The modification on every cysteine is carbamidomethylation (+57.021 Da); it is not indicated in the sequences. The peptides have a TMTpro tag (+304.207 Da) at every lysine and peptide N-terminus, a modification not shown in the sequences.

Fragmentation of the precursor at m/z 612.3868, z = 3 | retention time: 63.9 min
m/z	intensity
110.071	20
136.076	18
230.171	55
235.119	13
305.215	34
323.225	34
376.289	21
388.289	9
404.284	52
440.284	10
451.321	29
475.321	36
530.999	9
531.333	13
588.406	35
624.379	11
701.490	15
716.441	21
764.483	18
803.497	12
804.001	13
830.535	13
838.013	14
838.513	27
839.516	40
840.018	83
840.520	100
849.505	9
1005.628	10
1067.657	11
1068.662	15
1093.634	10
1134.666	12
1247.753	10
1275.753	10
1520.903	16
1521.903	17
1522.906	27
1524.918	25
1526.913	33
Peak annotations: 1134.666 is y7; 1247.753 is y8; 624.379 is y8++; 475.321 is b2; 588.406 is b3; 701.490 is b4; 305.215 is tag ion
Candidates, best first:
#1 LGLLMPEKVAR | 0.90
Modifications: only the fixed ones | Calculated monoisotopic mass: 1834.1360 Da | Backbone bonds with an ion: 3 of 10 | From protein: Xylosyltransferase 1 (Xylt1, Q811B1) | Taxon: Mus musculus | Residues whose order the peaks leave open: L1-G2, M5-R11

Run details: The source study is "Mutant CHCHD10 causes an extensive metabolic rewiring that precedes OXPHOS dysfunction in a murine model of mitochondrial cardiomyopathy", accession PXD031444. The analysed material came from Mus musculus. Sample details: material: heart. Digestion of the proteins employed trypsin. Run on Orbitrap Fusion Lumos, fragmented with HCD.